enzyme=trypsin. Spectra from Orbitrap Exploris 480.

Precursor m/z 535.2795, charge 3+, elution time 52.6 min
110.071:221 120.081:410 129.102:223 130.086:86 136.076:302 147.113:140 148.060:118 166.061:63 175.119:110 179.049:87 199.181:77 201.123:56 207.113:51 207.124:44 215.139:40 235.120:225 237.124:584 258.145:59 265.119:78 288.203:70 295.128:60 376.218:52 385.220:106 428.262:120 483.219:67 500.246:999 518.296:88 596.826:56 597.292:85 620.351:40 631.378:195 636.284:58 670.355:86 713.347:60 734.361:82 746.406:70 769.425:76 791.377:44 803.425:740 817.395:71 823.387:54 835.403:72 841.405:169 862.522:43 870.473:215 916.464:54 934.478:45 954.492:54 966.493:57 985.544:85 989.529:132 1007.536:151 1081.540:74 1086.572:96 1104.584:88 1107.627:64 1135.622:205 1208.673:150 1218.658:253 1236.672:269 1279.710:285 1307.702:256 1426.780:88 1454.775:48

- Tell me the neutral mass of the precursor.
  1602.817 Da, calculated as (m/z − 1.00728) × 3.

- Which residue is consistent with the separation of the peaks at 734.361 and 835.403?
  The residue matching the gap of 101.042 is threonine (T), residue mass 101.048.

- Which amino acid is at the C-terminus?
  K, lysine.

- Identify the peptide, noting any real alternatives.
  RLDDPHTVFFTQK 99%

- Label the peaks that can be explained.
  147.113 y1 +K; 376.218 y3 +TQ; 670.355 y5 +FF; 769.425 y6 +V; 870.473 y7 +T; 1007.536 y8 +H; 1104.584 y9 +P; 385.220 b3 +RLD; 500.246 b4 +D; 734.361 b6 +PH; 835.403 b7 +T; 934.478 b8 +V; 1081.540 b9 +F; 129.102 y1-H2O; 130.086 y1-NH3; 258.145 y2-NH3; 989.529 y8-H2O; 1086.572 y9-H2O; 483.219 b4-NH3; 817.395 b7-H2O; 916.464 b8-H2O; 110.071 H immonium; 120.081 F immonium

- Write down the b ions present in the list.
  b3, b4, b6, b7, b8 and b9.

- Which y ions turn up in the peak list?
  y1, y3, y5, y6, y7, y8 and y9.